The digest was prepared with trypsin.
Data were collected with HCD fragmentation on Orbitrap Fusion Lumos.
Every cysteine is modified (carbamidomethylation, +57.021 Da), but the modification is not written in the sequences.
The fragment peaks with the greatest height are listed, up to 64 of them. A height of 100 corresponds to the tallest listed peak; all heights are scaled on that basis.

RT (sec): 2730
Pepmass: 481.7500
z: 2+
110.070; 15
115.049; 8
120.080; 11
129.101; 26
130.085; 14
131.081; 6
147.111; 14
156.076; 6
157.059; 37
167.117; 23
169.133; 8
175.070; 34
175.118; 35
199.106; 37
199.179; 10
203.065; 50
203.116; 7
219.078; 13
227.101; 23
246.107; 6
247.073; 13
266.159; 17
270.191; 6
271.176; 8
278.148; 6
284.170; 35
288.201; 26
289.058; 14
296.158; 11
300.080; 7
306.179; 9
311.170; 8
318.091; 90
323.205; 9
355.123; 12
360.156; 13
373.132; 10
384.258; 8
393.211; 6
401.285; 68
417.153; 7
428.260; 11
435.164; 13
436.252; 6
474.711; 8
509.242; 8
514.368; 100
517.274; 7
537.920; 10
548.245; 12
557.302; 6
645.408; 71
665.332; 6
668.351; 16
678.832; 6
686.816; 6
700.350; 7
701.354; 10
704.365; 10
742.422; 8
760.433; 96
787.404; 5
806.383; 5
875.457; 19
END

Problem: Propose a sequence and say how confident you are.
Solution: SDDMLIIR
Estimated confidence: confident

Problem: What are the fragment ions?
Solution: 175.07 [a2]; 175.12 [y1]; 203.07 [b2]; 219.08 [int DM-CO]; 247.07 [int DM]; 270.19 [y2-H2O]; 271.18 [y2-NH3]; 288.20 [y2]; 300.08 [b3-H2O]; 318.09 [b3]; 323.21 [y5²⁺]; 360.16 [int DML]; 384.26 [y3-NH3]; 401.29 [y3]; 514.37 [y4]; 645.41 [y5]; 742.42 [y6-H2O]; 760.43 [y6]; 875.46 [y7]

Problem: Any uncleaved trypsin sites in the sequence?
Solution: No site was missed.

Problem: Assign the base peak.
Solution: That's y4 at m/z 514.368, in other words the last 4 residues (LIIR), charge 1+.

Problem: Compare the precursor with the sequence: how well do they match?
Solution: Referenced to the computed m/z of 481.7524, the error is -5.0 ppm.